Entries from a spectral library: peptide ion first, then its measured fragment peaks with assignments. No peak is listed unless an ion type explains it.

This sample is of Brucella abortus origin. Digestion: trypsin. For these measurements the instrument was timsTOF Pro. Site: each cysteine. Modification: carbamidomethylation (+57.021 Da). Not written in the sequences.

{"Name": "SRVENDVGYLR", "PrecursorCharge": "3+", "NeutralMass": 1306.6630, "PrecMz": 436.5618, "ms2": [[508.288,100,"y(4)"],[701.322,63,"b(6)"],[586.294,23,"b(5)"],[472.253,19,"b(4)"],[607.357,10,"y(5)"],[558.277,9,"b(10)-H2O++"],[451.268,7,"y(3)"],[684.300,6,"b(6)-NH3"],[315.216,4,"a(3)"],[491.261,3,"y(4)-NH3"],[444.261,3,"a(4)"],[288.207,3,"y(2)"],[271.177,3,"y(2)-NH3"],[227.115,2,"b(2)-NH3"],[568.283,2,"b(5)-H2O"],[221.092,2,"internal-GY"]]}
Confidence: 0.99

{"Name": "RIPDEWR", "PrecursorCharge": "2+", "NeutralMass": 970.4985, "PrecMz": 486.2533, "ms2": [[611.313,100,"b(5)"],[482.270,98,"b(4)"],[702.315,72,"y(5)"],[490.242,48,"y(3)"],[351.661,24,"y(5)++"],[815.400,17,"y(6)"],[685.302,15,"y(5)-NH3"],[594.292,14,"b(5)-NH3"]]}
Confidence: 0.90

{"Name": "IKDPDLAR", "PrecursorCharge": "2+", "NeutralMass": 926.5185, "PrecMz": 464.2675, "ms2": [[571.322,100,"y(5)"],[686.347,43,"y(6)"],[814.446,17,"y(7)"],[359.241,11,"y(3)"],[357.213,5,"b(3)"],[242.190,3,"b(2)"],[474.267,2,"y(4)"],[797.426,2,"y(7)-NH3"],[328.113,2,"internal-DPD"],[668.340,2,"y(6)-H2O"],[456.258,2,"y(4)-H2O"],[399.211,1,"y(7)-NH3++"],[553.310,1,"y(5)-H2O"],[277.159,1,"y(5)-H2O++"]]}
Confidence: 0.99